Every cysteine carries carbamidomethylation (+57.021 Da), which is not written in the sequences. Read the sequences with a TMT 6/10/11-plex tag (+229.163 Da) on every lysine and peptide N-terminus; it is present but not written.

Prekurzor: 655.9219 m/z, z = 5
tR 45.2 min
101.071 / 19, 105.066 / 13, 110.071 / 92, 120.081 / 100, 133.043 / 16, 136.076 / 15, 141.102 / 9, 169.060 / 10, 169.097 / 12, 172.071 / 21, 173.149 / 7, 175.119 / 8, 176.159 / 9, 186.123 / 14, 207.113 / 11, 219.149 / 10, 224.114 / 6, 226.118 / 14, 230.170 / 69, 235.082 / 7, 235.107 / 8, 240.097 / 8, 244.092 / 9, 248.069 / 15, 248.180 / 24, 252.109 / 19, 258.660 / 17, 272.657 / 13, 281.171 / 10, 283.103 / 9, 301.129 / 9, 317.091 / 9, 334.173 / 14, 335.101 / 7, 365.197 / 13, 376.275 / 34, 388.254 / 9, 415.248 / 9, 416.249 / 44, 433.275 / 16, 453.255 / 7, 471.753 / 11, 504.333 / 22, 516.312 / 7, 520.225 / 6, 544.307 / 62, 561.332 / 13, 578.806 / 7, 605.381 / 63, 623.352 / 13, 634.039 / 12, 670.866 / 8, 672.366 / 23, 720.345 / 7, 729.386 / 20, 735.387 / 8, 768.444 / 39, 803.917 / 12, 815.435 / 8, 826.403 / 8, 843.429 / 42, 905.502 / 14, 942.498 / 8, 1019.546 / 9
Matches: {"WQQGNVFSCSVM(+15.99)HEALHNHYTQK": "99%"}
Formula: C138[13C]8H217N39[15N]2O41S2 | Share of listed intensity explained: 74% | Bond coverage: 16 of 22 | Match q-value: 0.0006 | Measured neutral mass: 3274.573 Da | Residues whose order the peaks leave open: F7-M12, A15-L16
Fragment annotation: 120.08 (immonium F) | 110.07 (immonium H) | 230.17 (tag ion) | 605.38 (y3) | 544.31 (b2) | 416.25 (b1) | 843.43 (b5) | 768.44 (y4) | 376.28 (y1) | 672.37 (b3) | 504.33 (y2) | 172.07 (int GN) | 729.39 (b4) | 101.07 (immonium Q) | 252.11 (int HN) | 133.04 (immonium C(cam)) | 248.07 (int SC) | 136.08 (immonium Y) | 905.50 (y5) | 334.17 (int VFS) | 803.92 (y11++) | 207.11 (int FS-CO) | 388.25 (a1) | 1019.55 (y6) | 301.13 (int HY) | 317.09 (int SCS-H2O) | 826.40 (b5-NH3) | 235.11 (int FS) | 942.50 (b6) | 735.39 (y10++) | 815.44 (a5) | 670.87 (y9++) | 516.31 (a2) | 453.26 (y5++) | 578.81 (y7++) | 335.10 (int SCS) | 224.11 (int HN-CO)

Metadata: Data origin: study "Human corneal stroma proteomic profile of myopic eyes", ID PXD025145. The sample under study is from Homo sapiens. The sample: run type: fraction series; material: corneal stroma tissue (surgical lenticule); clinical group: myopia; tmt channels: low myopia (3 pools) and high myopia (3 pools); fraction: fraction 14. Enzyme used for proteolysis: trypsin. Spectra were acquired by HCD fragmentation; the instrument was Q Exactive.